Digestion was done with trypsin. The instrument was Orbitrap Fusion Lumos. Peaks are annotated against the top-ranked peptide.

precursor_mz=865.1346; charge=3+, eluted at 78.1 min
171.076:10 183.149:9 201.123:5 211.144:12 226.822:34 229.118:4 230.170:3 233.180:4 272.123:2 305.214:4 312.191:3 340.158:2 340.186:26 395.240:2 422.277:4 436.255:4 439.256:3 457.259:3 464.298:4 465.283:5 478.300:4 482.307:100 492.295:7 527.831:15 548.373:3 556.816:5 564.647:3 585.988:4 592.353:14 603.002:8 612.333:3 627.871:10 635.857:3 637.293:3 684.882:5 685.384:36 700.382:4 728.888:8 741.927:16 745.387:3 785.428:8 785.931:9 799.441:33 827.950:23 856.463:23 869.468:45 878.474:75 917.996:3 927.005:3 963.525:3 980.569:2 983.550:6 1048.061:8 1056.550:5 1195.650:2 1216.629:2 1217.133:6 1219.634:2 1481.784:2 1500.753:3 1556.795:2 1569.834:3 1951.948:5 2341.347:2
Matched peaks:
ion	m/z
y4	482.307
b8^2 isotope	785.931
b8^2	785.428
b7^2	728.888
b3^2	492.295
y4-17	465.283
b4^2	556.816
b13^2	1056.550
b6^2	700.382
intact tag	305.214
b1	436.255
y4-18	464.298
b8	1569.834
b11^2	963.525
y13	1481.784
Best hit: [TMTpro]-MK[TMTpro]DEWTGLVEQADPPIR
P(correct): 99%
Modified residues: a TMTpro tag on the N-terminus and a TMTpro tag on K2
Elemental formula: C103[13C]14H187N25[15N]4O34S
Calculated mass: 2592.3867 Da
Error: -1.8 ppm
Bonds covered: 8 of 16
Residues whose order the peaks leave open: K2-D3, W5-T6, V9-Q11, A12-D13, P14-R17